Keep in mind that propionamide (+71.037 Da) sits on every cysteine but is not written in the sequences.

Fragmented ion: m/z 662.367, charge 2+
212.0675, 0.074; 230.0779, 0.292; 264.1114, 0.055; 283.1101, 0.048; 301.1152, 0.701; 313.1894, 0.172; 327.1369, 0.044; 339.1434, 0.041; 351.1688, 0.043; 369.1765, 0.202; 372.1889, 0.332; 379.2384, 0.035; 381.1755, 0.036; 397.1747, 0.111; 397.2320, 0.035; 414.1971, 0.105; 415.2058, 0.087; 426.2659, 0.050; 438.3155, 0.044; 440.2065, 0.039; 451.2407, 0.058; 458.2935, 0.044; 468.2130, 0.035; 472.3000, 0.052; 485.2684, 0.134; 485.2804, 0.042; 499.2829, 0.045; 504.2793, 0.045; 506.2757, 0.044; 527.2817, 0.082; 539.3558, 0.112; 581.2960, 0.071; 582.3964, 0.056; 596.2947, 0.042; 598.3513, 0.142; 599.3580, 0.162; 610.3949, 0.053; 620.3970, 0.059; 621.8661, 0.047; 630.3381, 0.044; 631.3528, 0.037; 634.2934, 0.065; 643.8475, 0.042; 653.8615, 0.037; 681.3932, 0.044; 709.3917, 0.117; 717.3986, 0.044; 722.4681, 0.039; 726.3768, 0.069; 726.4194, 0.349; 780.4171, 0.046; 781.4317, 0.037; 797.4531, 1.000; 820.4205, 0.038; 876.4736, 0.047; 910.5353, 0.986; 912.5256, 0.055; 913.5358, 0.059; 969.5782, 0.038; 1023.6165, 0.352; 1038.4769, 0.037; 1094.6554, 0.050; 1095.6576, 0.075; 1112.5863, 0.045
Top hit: DNALLAQLIQD(-18.01)K
ID confidence: probable
Molecular formula: C58H98N16O19
Theoretical neutral mass: 1322.7194 Da
Share of listed intensity explained: 69%
Bond coverage: 8 of 11
From protein: Syntaxin-binding protein 1 (STXBP1, P61764)
Protein positions: 197-208
Species: Homo sapiens
Observed mass: 1322.719 Da
Order not shown by the fragments: D1-N2, Q10-K12
Labelled peaks:
| m/z | ion |
|---|---|
| 797.45 | y7+ |
| 910.54 | y8+ |
| 301.12 | b3+ |
| 1023.62 | y9+ |
| 726.42 | y6+ |
| 372.19 | y3+ |
| 230.08 | b2+ |
| 313.19 | LAQ internal |
| 598.35 | y5+ |
| 485.27 | y4+ |
| 709.39 | y6-NH3+ |
| 397.17 | b4-NH3+ |
| 414.20 | b4+ |
| 527.28 | b5+ |
| 212.07 | b2-H2O+ |
| 581.30 | b6-NH3+ |
| 726.38 | b7+ |
| 1094.66 | y10+ |
| 780.42 | y7-NH3+ |
| 499.28 | a5+ |
| 653.86 | p-NH3++ |

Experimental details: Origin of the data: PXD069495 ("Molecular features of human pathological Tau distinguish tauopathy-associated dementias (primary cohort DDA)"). This one is from Homo sapiens. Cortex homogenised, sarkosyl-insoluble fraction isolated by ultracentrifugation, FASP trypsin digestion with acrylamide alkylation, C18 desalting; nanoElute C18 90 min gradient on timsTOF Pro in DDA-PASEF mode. Sample conditions: material: cerebral cortex; clinical group: chronic traumatic encephalopathy; extract: sarkosyl-insoluble fraction. The proteins had been digested by trypsin. Acquisition was done on timsTOF Pro.